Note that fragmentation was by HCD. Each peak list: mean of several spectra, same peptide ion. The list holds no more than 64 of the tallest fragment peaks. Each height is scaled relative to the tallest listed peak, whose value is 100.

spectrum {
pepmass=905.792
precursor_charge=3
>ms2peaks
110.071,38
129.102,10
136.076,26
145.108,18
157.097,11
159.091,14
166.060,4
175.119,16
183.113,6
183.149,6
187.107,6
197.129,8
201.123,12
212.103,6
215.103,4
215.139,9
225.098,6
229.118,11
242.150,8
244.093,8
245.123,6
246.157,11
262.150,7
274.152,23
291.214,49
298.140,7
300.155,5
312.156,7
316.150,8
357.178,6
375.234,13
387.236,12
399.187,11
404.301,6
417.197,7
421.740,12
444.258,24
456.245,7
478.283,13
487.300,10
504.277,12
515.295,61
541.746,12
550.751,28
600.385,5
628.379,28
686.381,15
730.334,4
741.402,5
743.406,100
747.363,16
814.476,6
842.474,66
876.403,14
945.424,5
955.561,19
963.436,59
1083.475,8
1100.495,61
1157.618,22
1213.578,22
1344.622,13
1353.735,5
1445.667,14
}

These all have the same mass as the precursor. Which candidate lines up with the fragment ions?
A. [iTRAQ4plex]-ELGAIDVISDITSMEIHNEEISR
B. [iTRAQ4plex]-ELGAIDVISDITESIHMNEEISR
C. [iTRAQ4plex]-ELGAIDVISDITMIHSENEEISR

C fits best. Match counts for b and y ions: 16 for A, 16 for B and 21 for C.

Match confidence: near certain
Fragment matches: 110.071 imm(H); 145.108 tag ion; 175.119 y1; 183.113 internal IS-H2O; 187.107 internal DV-CO; 197.129 internal IT-H2O; 201.123 internal IS; 215.103 internal DV; 215.139 internal IT; 225.098 internal HS; 229.118 internal ID; 242.150 internal LGA; 244.093 internal EN; 245.123 y2-NH3; 246.157 a1; 262.150 y2; 274.152 b1; 298.140 internal ISD-H2O; 300.155 internal AID; 316.150 internal ISD; 357.178 internal GAID; 375.234 y3; 387.236 b2; 417.197 internal SDIT; 444.258 b3; 487.300 a4; 504.277 y4; 515.295 b4; 541.746 y9-H2O++; 550.751 y9++; 600.385 a5; 628.379 b5; 730.334 y6-NH3; 743.406 b6; 747.363 y6; 814.476 a7; 842.474 b7; 876.403 y7; 945.424 y8-H2O; 955.561 b8; 963.436 y8; 1083.475 y9-NH3; 1100.495 y9; 1157.618 b10; 1213.578 y10; 1344.622 y11; 1353.735 b12-H2O; 1445.667 y12